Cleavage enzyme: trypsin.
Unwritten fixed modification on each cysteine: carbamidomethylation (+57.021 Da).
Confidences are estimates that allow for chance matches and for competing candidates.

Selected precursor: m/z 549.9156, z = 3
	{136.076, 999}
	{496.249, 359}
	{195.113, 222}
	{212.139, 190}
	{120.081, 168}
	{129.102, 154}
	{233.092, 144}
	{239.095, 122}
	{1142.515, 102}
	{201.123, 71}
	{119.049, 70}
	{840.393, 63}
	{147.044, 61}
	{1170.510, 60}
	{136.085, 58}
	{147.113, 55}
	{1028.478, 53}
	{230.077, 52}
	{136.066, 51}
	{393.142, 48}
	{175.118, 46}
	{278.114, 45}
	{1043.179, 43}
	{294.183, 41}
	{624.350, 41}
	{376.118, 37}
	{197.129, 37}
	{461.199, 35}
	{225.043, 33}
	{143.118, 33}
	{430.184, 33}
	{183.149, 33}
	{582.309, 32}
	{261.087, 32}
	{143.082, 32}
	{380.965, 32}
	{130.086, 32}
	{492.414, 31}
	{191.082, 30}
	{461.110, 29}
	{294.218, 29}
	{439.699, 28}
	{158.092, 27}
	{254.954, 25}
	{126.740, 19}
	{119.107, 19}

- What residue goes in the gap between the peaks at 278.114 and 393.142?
  Delta = 115.028; match: aspartate (D) (residue mass 115.027).

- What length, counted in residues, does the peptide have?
  Length: 13 residues.

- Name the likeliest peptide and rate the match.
  1) YNDLNSTEECFKK, almost certain, 99%

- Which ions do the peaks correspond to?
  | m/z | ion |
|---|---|
| 120.081 | imm F |
| 129.102 | y1-H2O |
| 130.086 | y1-NH3 |
| 136.076 | imm Y |
| 147.113 | y1 |
| 230.077 | int(ND) |
| 261.087 | b2-NH3 |
| 278.114 | b2 |
| 376.118 | b3-NH3 |
| 393.142 | b3 |
| 582.309 | y4 |
| 840.393 | y6 |
| 1028.478 | y8 |
| 1142.515 | y9 |

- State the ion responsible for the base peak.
  The signal at m/z 136.076 corresponds to imm Y, namely the immonium ion of tyrosine.